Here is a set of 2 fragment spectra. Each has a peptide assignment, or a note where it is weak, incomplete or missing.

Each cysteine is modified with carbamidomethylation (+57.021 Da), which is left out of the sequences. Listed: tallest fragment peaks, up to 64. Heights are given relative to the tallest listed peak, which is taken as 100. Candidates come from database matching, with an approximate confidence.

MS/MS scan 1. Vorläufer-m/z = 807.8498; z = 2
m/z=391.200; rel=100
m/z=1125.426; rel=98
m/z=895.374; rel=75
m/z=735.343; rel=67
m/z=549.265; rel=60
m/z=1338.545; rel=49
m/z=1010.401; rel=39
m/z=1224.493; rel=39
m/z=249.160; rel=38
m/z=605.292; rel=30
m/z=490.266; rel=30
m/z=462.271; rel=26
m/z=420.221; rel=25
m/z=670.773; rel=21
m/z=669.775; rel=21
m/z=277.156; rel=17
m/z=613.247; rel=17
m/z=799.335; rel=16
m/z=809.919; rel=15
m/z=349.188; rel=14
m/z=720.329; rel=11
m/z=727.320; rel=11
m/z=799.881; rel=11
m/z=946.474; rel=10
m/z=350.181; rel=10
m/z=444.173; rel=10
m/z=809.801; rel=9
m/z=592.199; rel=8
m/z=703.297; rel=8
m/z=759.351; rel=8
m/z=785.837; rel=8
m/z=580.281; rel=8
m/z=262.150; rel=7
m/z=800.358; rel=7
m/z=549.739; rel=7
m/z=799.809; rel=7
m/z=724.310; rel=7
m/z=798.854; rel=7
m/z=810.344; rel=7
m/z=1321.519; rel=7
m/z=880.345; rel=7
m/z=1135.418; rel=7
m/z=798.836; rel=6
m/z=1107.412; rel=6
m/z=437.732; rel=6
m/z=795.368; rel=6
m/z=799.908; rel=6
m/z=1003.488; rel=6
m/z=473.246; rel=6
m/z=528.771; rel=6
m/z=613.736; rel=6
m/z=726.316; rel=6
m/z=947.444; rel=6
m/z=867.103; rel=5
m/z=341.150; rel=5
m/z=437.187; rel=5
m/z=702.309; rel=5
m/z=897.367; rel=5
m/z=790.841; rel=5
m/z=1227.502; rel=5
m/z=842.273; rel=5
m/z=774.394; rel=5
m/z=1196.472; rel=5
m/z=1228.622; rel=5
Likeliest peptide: YLNVDDCWEASSR (75%)
Labelled peaks: 249.160 is a2; 262.150 is y2; 277.156 is b2; 349.188 is y3; 391.200 is b3; 420.221 is y4; 444.173 is int(NVDD); 462.271 is a4; 473.246 is b4-NH3; 490.266 is b4; 549.265 is y5; 605.292 is b5; 669.775 is y11++; 702.309 is b6-H2O; 703.297 is b6-NH3; 720.329 is b6; 726.316 is y12++; 735.343 is y6; 798.836 is precursor-H2O++; 799.335 is precursor-NH3++; 880.345 is b7; 895.374 is y7; 1010.401 is y8; 1107.412 is y9-H2O; 1125.426 is y9; 1224.493 is y10; 1321.519 is y11-NH3; 1338.545 is y11

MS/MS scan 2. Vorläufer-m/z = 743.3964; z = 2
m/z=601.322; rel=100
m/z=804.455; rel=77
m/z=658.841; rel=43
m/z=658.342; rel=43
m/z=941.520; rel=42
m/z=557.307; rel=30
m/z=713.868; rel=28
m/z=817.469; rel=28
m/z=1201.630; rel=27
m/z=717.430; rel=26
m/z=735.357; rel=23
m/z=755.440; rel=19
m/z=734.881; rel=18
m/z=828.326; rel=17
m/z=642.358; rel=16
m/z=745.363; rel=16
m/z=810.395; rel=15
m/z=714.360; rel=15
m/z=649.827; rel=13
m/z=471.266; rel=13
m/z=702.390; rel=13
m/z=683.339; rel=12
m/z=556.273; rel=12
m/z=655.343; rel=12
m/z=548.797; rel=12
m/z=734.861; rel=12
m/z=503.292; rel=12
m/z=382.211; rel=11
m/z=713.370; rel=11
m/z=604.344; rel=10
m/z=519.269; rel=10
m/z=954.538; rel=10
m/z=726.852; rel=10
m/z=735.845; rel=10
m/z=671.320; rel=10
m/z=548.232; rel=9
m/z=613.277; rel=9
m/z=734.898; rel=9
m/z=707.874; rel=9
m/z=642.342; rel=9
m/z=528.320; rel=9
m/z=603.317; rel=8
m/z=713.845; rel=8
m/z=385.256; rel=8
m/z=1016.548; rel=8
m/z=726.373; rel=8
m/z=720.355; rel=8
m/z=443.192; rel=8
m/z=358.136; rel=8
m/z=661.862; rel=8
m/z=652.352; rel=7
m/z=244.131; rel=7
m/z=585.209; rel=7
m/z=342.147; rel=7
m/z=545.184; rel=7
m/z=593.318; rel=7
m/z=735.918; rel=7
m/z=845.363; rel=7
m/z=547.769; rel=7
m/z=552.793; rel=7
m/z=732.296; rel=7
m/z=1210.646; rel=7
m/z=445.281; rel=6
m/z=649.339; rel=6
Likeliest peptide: AVNPYHSLTSQLR (75%)
Labelled peaks: 382.211 is b4; 471.266 is y8++; 503.292 is y4; 552.793 is y9++; 601.322 is y10++; 604.344 is y5; 649.339 is y11-H2O++; 649.827 is y11-NH3++; 658.342 is y11++; 658.841 is y11++ 13C; 707.874 is y12++; 717.430 is y6; 734.881 is precursor-NH3++; 804.455 is y7; 941.520 is y8; 1201.630 is y10

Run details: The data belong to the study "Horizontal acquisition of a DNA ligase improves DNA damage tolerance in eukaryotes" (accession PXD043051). Derived from Adineta vaga. Sample details: material: whole animal soluble protein extract. Proteins were digested with trypsin. Instrument of acquisition: timsTOF Pro.